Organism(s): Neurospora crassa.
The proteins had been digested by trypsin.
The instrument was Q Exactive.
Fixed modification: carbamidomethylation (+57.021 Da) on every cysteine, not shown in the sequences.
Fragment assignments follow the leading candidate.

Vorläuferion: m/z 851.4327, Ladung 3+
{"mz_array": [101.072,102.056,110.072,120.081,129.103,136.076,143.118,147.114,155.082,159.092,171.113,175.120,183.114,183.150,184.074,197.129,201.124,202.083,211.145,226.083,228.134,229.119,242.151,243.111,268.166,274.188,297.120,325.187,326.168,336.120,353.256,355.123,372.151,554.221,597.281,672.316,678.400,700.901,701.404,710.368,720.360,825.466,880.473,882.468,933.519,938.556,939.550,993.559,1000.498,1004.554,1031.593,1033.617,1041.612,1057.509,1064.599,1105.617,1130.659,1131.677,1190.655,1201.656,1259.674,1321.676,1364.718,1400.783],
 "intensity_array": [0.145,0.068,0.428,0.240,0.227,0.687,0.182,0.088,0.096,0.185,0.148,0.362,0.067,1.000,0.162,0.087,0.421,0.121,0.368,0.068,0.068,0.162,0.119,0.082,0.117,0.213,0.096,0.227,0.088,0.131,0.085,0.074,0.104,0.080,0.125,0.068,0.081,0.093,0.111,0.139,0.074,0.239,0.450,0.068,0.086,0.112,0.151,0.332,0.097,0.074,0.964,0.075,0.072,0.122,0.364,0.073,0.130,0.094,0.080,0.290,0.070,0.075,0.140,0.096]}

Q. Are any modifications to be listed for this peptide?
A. Negative.

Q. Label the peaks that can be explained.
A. y1 at 175.120, y4 at 597.281, y5 at 710.368, y7 at 880.473, y8 at 993.559, y9 at 1064.599, y10 at 1201.656, y11 at 1364.718, y17^2 at 1000.498, y18^2 at 1057.509, b2 at 229.119, b3 at 326.168, a2 at 201.124, int. AIG at 242.151, int. PIN at 325.187, imm Q at 101.072, imm H at 110.072, imm Y at 136.076

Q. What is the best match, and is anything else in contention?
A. DLPINSSTMTQYHAIGLLYQMR
ID confidence: fairly high

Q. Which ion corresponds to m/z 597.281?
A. The ion y4 accounts for m/z 597.281: the last 4 residues (YQMR), charge 1+.

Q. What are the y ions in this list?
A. y1, y4, y5, y7, y8, y9, y10, y11, y17 and y18.

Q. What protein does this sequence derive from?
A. Coatomer subunit gamma (NCU01992, Q7SFN9), residues 200 to 221.

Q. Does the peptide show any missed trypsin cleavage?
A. The peptide contains none.